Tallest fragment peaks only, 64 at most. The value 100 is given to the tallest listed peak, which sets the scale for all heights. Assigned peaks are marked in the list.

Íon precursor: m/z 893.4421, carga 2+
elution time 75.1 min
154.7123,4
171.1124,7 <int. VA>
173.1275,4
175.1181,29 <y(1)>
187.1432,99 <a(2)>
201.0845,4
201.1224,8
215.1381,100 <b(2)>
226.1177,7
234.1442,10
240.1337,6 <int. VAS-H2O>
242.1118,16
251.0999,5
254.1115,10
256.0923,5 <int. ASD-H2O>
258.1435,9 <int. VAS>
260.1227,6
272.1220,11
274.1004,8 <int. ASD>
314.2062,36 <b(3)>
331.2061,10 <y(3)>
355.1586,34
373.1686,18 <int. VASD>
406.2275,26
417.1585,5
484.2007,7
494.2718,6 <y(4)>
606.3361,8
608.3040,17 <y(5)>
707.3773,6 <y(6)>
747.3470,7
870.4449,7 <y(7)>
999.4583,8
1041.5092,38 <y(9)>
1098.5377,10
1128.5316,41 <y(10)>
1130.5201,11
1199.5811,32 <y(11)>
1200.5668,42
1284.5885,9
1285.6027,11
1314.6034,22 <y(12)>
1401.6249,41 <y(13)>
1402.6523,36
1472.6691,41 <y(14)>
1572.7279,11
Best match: TIVASDASGNYVNYGVR
Posterior probability: 99%
Alternatives: nothing close
PTMs: none
Molecular formula: C77H120N22O27
Theoretical neutral mass: 1784.8693 Da
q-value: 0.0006
Precursor neutral mass: 1784.870 Da
Stretches of unproven order: T1-I2, G9-N10, G15-V16

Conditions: The digest was prepared with trypsin. Data acquired on Q Exactive.